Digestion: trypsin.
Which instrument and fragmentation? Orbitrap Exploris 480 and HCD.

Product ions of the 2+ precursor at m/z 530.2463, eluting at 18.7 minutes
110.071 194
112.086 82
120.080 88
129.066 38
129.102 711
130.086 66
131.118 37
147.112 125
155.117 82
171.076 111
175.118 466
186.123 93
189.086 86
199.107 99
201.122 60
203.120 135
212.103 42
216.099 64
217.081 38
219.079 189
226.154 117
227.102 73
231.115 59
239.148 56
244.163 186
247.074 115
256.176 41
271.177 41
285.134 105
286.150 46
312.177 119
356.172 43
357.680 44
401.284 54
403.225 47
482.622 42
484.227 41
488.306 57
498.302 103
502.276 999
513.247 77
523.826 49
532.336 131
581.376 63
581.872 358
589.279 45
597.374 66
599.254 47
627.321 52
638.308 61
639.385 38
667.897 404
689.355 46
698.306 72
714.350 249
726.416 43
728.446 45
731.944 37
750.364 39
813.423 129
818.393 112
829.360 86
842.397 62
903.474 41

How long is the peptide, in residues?
Residue count: 9.

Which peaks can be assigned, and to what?
ion	m/z
imm H	110.071
imm R-NH3	112.086
y(1)	175.118
a(2)	219.079
b(2)	247.074
y(2)-H2O	286.150
y(6) 2+	357.680
y(3)	403.225
y(5)	627.321
y(6)	714.350
y(7)	813.423

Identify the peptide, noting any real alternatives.
DMVSSHVER
Match confidence: almost certain

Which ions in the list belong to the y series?
y1, y3, y5, y6 and y7.

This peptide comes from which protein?
AFG2-interacting ribosome maturation factor (AIRIM, Q9NX04), residues 100 to 108.

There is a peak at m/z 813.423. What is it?
It is y(7) at m/z 813.423: the last 7 residues (VSSHVER), charge 1+.

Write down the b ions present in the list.
b2.